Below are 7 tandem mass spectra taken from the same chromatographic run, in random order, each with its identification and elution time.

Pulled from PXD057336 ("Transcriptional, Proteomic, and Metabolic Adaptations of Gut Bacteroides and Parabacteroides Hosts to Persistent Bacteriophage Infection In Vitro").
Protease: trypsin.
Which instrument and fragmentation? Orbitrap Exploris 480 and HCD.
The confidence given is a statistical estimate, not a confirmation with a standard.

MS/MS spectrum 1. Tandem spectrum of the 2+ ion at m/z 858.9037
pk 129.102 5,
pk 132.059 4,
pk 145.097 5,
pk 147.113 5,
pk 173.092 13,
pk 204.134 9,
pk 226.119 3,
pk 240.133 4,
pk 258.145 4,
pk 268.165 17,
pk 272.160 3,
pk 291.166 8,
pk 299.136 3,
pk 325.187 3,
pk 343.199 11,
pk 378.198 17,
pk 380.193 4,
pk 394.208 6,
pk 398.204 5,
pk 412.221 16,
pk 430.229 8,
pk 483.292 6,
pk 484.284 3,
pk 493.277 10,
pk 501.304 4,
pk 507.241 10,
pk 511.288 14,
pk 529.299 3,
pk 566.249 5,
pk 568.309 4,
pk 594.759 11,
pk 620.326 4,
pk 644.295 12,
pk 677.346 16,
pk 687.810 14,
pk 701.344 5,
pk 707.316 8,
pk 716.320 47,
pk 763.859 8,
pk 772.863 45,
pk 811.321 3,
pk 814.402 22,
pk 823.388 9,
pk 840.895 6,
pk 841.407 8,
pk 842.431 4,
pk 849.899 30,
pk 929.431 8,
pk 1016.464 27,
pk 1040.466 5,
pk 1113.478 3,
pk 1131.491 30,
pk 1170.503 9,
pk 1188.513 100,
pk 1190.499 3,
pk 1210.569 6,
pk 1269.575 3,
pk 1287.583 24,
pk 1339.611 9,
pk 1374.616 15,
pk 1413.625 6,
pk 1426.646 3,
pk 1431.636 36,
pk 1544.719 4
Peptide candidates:
#1 ATIGSVGN[Deamidated]SDHGLESSGK - confident
Interpreted peaks: y1-18 at 129.102 | a2 at 145.097 | y1 at 147.113 | b2 at 173.092 | y2 at 204.134 | int IGS-18 at 240.133 | int IGS at 258.145 | b3-18 at 268.165 | int TIG at 272.160 | y3 at 291.166 | b4-18 at 325.187 | b4 at 343.199 | y4 at 378.198 | b5-18 at 412.221 | b5 at 430.229 | a6 at 501.304 | y5 at 507.241 | b6-18 at 511.288 | b6 at 529.299 | y11^2+ at 566.249 | b7-18 at 568.309 | y12^2+ at 594.759 | y6 at 620.326 | y13^2+ at 644.295 | y7 at 677.346 | y14^2+ at 687.810 | b8 at 701.344 | y15-18^2+ at 707.316 | y15^2+ at 716.320 | y16-18^2+ at 763.859 | y16^2+ at 772.863 | y8 at 814.402 | y17^2+ at 823.388 | parent-18^2+ at 849.899 | y9 at 929.431 | y10 at 1016.464 | b11 at 1040.466 | y11-18 at 1113.478 | y11 at 1131.491 | y12-18 at 1170.503 | y12 at 1188.513 | b13 at 1210.569 | y13-18 at 1269.575 | y13 at 1287.583 | b14 at 1339.611 | y14 at 1374.616 | y15-18 at 1413.625 | b15 at 1426.646 | y15 at 1431.636 | y16 at 1544.719
Eluted at 44.5 min

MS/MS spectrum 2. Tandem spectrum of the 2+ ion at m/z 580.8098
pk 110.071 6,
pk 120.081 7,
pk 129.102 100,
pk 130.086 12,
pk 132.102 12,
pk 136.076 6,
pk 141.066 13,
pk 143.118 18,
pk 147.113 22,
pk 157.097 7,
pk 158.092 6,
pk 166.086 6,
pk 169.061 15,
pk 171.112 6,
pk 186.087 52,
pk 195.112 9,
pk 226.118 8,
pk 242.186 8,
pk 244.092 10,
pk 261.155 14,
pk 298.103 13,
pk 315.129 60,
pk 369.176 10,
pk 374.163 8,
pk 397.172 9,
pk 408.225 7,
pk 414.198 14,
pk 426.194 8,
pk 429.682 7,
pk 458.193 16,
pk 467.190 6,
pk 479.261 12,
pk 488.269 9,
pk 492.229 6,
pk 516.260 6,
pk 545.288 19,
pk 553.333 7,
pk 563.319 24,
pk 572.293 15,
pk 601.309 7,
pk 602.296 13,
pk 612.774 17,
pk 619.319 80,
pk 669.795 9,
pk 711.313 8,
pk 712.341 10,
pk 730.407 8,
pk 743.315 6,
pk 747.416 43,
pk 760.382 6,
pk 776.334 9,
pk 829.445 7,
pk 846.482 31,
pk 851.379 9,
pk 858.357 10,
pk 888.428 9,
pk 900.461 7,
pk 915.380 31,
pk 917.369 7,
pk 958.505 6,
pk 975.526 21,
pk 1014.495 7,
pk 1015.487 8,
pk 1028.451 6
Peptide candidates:
#1 ANEVKPNFNK - confident
Interpreted peaks: Imm-F at 120.081 | y1-18 at 129.102 | y1-17 at 130.086 | y1 at 147.113 | a2 at 158.092 | b2-17 at 169.061 | b2 at 186.087 | int NE at 244.092 | y2 at 261.155 | b3-17 at 298.103 | b3 at 315.129 | b4-17 at 397.172 | y3 at 408.225 | b4 at 414.198 | y8-18^2+ at 479.261 | y8^2+ at 488.269 | y9^2+ at 545.288 | parent-17^2+ at 572.293 | y5-17 at 602.296 | y5 at 619.319 | y6 at 747.416 | y7 at 846.482 | b8 at 900.461 | y8-17 at 958.505 | y8 at 975.526 | b9 at 1014.495
Eluted at 45.3 min

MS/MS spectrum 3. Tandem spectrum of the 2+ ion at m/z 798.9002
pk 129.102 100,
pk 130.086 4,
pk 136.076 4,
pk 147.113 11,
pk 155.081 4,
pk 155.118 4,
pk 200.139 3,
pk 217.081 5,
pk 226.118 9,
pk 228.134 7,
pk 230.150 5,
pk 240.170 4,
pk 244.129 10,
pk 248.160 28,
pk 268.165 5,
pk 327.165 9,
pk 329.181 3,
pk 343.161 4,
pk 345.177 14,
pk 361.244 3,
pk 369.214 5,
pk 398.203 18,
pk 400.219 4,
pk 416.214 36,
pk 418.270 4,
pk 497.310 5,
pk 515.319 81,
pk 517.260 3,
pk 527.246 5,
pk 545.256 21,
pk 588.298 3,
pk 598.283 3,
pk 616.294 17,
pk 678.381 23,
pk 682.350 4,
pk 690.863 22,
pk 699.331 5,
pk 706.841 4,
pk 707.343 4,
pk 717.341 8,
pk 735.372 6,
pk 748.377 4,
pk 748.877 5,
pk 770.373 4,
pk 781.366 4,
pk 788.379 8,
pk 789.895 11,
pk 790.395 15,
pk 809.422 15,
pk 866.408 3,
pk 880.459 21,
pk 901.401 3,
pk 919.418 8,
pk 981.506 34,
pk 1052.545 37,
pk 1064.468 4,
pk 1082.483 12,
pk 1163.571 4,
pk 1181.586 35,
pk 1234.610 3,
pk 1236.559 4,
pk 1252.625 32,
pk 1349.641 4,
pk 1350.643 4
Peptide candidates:
#1 TDKAEATAMYPGITK - confident
Interpreted peaks: y1-18 at 129.102 | y1-17 at 130.086 | Imm-Y at 136.076 | y1 at 147.113 | int PG at 155.081 | int KA at 200.139 | b2 at 217.081 | y2-18 at 230.150 | int DK at 244.129 | y2 at 248.160 | int PGI at 268.165 | b3-18 at 327.165 | int KAE at 329.181 | b3 at 345.177 | y3 at 361.244 | int PGIT at 369.214 | b4-18 at 398.203 | int KAEA at 400.219 | b4 at 416.214 | y4 at 418.270 | y5-18 at 497.310 | y5 at 515.319 | a5 at 517.260 | b5-18 at 527.246 | b5 at 545.256 | a6 at 588.298 | b6-18 at 598.283 | b6 at 616.294 | y6 at 678.381 | y13-17^2+ at 682.350 | y13^2+ at 690.863 | b7-18 at 699.331 | b7 at 717.341 | y14^2+ at 748.377 | y14^2+ iso1 at 748.877 | b8-18 at 770.373 | b8 at 788.379 | parent-18^2+ at 789.895 | parent-18^2+ iso1 at 790.395 | y7 at 809.422 | y8 at 880.459 | b9-18 at 901.401 | b9 at 919.418 | y9 at 981.506 | y10 at 1052.545 | b10-18 at 1064.468 | b10 at 1082.483 | y11-18 at 1163.571 | y11 at 1181.586 | y12-18 at 1234.610 | b12 at 1236.559 | y12 at 1252.625 | b13 at 1349.641 | b13 iso1 at 1350.643
Eluted at 49.9 min

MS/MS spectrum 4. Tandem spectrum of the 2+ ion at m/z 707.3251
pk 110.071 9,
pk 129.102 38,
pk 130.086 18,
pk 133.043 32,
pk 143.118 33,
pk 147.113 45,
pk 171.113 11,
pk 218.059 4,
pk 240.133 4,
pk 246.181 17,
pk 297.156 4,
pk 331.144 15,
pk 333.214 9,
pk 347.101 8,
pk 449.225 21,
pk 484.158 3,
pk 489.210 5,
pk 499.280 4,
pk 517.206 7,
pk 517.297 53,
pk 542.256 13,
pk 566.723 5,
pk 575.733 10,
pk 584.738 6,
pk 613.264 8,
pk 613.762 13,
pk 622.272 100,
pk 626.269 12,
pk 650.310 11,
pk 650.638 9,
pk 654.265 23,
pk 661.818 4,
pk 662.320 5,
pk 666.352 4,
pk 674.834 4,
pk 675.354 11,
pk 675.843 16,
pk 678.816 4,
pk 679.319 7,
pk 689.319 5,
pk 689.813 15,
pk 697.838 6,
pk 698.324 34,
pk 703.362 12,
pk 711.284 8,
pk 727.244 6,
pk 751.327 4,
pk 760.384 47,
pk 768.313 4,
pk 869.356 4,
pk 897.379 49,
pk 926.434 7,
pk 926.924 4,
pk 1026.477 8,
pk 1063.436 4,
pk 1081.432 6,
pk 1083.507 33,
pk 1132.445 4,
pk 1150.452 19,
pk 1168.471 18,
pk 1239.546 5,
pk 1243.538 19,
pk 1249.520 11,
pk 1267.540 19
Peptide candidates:
#1 GIC[Carbamidomethyl]GEHGGEPSSVK - confident
Interpreted peaks: Imm-H at 110.071 | y1-18 at 129.102 | y1-17 at 130.086 | Imm-C(cam) at 133.043 | a2 at 143.118 | y1 at 147.113 | b2 at 171.113 | int C[Carbamidomethyl]G at 218.059 | y2 at 246.181 | b3 at 331.144 | y3 at 333.214 | int C[Carbamidomethyl]GE at 347.101 | y9^2+ at 449.225 | int C[Carbamidomethyl]GEH at 484.158 | a5 at 489.210 | y5-18 at 499.280 | b5 at 517.206 | y5 at 517.297 | y11^2+ at 542.256 | b12-18^2+ at 575.733 | b12^2+ at 584.738 | y12-18^2+ at 613.264 | y12-17^2+ at 613.762 | y12^2+ at 622.272 | a6 at 626.269 | b6 at 654.265 | y13^2+ at 678.816 | y13^2+ iso1 at 679.319 | parent-18^2+ at 698.324 | y7 at 703.362 | b7 at 711.284 | y8 at 760.384 | b8 at 768.313 | y10 at 1026.477 | b11-18 at 1063.436 | b11 at 1081.432 | y11 at 1083.507 | b12-18 at 1150.452 | b12 at 1168.471 | a13 at 1239.546 | y12 at 1243.538 | b13-18 at 1249.520 | b13 at 1267.540
Eluted at 35.6 min

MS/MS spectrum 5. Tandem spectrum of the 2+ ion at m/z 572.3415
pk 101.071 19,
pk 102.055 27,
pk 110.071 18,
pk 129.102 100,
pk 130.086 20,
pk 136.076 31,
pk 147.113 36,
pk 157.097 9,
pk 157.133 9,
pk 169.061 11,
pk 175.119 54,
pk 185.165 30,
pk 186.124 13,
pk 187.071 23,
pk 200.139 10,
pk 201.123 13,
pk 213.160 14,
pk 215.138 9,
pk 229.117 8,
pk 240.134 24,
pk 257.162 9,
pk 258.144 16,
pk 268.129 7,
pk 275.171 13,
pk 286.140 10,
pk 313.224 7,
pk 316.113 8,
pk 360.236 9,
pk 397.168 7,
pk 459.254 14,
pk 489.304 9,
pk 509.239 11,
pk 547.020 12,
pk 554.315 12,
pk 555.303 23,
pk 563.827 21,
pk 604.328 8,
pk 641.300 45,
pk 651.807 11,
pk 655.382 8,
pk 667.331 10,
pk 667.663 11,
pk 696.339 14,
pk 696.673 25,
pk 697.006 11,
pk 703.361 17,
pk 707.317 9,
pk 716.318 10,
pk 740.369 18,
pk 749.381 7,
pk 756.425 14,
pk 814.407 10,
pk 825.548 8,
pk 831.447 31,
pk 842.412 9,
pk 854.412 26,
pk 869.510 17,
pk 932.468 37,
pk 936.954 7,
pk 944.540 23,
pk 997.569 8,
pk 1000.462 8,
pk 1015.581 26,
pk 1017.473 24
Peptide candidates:
#1 KAINLDTIQK - confident
Interpreted peaks: Imm-Q at 101.071 | y1-18 at 129.102 | y1-17 at 130.086 | y1 at 147.113 | b2 at 200.139 | y2-18 at 257.162 | y2-17 at 258.144 | y2 at 275.171 | b3 at 313.224 | y4 at 489.304 | parent-17^2+ at 563.827 | y5 at 604.328 | b6 at 655.382 | b7 at 756.425 | b8 at 869.510 | y8 at 944.540 | b9 at 997.569 | y9 at 1015.581
Eluted at 44.3 min

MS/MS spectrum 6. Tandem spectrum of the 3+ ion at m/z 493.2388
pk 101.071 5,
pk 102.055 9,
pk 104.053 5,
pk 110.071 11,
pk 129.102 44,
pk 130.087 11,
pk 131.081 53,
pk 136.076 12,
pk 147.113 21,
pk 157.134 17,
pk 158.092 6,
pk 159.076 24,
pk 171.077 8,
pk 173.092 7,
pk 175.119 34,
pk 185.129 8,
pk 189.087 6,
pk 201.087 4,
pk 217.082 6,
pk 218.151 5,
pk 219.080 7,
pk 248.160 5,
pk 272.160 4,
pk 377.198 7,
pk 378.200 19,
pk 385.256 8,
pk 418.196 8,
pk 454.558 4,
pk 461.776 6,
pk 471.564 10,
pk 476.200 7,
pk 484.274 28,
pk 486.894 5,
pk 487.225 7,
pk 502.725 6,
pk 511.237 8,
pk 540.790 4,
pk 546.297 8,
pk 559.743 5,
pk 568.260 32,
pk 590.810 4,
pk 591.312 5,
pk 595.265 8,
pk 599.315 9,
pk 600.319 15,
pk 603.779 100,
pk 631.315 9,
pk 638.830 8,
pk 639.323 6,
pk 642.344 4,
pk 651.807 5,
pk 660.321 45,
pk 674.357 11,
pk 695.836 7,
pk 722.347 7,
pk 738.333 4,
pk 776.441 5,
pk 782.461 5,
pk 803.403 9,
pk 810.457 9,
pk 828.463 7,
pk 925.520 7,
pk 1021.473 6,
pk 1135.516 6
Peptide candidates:
#1 SAIANW[Dioxidation]EQKNER - probable
Interpreted peaks: Imm-Q at 101.071 | Imm-E at 102.055 | a2 at 131.081 | int AI-28 at 157.134 | y1-17 at 158.092 | b2 at 159.076 | y1 at 175.119 | int AI at 185.129 | b3 at 272.160 | y3 at 418.196 | y7-17^2+ at 502.725 | y7^2+ at 511.237 | y4 at 546.297 | y8-17^2+ at 559.743 | y8^2+ at 568.260 | y9-17^2+ at 595.265 | y9^2+ at 603.779 | y10-17^2+ at 651.807 | y10^2+ at 660.321 | y5 at 674.357 | y11^2+ at 695.836 | y6 at 803.403 | y7 at 1021.473 | y8 at 1135.516
Eluted at 38.8 min

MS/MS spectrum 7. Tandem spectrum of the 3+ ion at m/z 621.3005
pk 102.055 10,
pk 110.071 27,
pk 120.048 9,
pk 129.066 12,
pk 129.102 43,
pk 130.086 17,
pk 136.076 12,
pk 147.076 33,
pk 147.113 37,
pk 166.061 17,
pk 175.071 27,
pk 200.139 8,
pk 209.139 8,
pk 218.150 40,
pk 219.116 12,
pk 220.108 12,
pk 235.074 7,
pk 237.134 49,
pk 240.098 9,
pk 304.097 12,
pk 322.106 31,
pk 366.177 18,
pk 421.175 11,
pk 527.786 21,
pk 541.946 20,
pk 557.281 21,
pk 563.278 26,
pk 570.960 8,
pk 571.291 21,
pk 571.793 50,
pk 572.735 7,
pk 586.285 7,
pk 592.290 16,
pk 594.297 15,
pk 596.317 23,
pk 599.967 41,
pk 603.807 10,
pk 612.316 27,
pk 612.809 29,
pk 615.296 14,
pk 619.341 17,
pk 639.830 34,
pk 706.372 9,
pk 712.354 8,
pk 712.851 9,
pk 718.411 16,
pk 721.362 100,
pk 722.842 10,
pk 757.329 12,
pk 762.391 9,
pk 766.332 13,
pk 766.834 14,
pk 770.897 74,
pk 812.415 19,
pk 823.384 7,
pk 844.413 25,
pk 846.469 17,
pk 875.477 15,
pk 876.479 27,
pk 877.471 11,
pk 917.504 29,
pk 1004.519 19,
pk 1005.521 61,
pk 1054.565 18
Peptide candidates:
#1 SSM[Oxidation]VYSHHAQVSNSIAK - confident
Interpreted peaks: Imm-H at 110.071 | y1-18 at 129.102 | y1-17 at 130.086 | Imm-Y at 136.076 | a2 at 147.076 | y1 at 147.113 | b2 at 175.071 | y2-18 at 200.139 | y2 at 218.150 | int SM[Oxidation] at 235.074 | b3-18 at 304.097 | b3 at 322.106 | b4 at 421.175 | y10^2+ at 527.786 | y15^3+ at 563.278 | y16^3+ at 592.290 | y11^2+ at 596.317 | parent-64^3+ at 599.967 | parent-18^3+ at 615.296 | y6 at 619.341 | y12^2+ at 639.830 | y13-18^2+ at 712.354 | y13-17^2+ at 712.851 | y7 at 718.411 | y13^2+ at 721.362 | b14-18^2+ at 757.329 | b14^2+ at 766.332 | b14^2+ iso1 at 766.834 | y14^2+ at 770.897 | y15-64^2+ at 812.415 | y15^2+ at 844.413 | y8 at 846.469 | y9 at 917.504 | y10 at 1054.565
Eluted at 37.6 min